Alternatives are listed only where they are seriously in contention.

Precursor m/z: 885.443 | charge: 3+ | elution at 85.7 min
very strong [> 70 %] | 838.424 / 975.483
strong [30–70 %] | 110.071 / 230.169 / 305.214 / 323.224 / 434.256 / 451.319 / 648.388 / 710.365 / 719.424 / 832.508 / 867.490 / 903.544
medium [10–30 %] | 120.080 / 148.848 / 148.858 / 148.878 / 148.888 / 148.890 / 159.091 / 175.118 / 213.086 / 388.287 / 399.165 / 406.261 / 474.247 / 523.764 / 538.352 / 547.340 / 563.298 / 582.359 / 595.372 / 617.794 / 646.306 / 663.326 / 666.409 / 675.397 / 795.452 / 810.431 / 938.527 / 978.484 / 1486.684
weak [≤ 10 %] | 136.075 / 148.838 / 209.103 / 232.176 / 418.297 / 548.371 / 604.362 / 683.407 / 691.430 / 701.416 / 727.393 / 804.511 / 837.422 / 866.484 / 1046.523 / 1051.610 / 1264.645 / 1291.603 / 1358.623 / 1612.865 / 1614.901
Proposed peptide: [TMTpro]-EEFQHAMGGVPDWAEAGSK[TMTpro]
Reliability: firm
Modified residues: a TMTpro tag on the N-terminus and a TMTpro tag on K19
Elemental formula: C105[13C]14H178N26[15N]4O36S
Calculated mass: 2653.3092 Da
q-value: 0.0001
Protein match: U3 small nucleolar RNA-associated protein 18 homolog (Utp18, Q5SSI6)
Residues: 179-197
Taxon: Mus musculus
Neutral mass: 2653.307 Da
Residues whose order the peaks leave open: M7-G8, P11-W13
Identified fragments: 110.071 [imm H], 120.080 [imm F], 159.091 [imm W], 209.103 [HA internal], 213.086 [PD internal], 305.214 [whole tag], 399.165 [PDW internal], 406.261 [a1], 434.256 [b1], 451.319 [y1], 523.764 [b6++], 538.352 [y2], 563.298 [b2], 595.372 [y3], 617.794 [b8++], 646.306 [b9++], 666.409 [y4], 710.365 [b3], 795.452 [y5], 810.431 [a4], 838.424 [b4], 866.484 [y6], 975.483 [b5], 1046.523 [b6], 1264.645 [y9], 1291.603 [b9]

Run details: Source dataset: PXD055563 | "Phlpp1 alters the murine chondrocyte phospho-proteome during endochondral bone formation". Taxon: Mus musculus. The sample: material: chondrocytes; extract: total protein (unenriched); fraction: 11. Protein cleavage by trypsin. The mass spectrometer used for acquisition was Orbitrap Fusion Lumos.